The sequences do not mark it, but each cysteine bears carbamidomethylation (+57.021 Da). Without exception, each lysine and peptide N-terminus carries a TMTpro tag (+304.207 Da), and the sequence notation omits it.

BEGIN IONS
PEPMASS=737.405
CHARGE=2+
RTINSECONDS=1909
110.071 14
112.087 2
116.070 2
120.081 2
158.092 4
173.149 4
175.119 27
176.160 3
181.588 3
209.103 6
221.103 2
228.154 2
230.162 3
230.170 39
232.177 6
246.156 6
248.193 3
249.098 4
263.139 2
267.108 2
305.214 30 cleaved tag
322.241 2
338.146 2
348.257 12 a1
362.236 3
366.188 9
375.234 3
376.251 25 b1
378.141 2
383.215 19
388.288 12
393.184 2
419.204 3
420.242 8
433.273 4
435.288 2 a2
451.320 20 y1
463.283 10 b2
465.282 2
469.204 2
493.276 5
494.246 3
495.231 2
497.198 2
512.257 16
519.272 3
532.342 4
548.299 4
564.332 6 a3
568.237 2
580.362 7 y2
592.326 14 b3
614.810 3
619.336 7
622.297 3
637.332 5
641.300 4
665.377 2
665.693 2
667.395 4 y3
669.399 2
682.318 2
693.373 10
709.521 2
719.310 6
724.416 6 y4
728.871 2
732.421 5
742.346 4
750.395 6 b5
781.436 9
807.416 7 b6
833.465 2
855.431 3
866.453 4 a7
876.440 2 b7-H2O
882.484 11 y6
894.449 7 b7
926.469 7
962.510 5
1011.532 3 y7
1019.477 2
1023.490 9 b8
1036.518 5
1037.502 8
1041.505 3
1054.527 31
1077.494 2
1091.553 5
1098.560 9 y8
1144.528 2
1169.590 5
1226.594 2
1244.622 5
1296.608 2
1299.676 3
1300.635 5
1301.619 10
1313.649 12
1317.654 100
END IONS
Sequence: ASEASGSEK
ID confidence: very high
Also possible: nothing close
PTMs: only the fixed ones | Chemical formula: C49[13C]14H106N12[15N]4O23 | Cleavages seen: 7 of 8 | Organism: Mus musculus | Termini: one end was not made by the enzyme | Stretches of unproven order: A4-S5

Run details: The sample was taken from Mus musculus. Sample conditions: material: chondrocytes; extract: total protein (unenriched); fraction: 07. Digest: trypsin. Analysis was carried out on Orbitrap Fusion Lumos.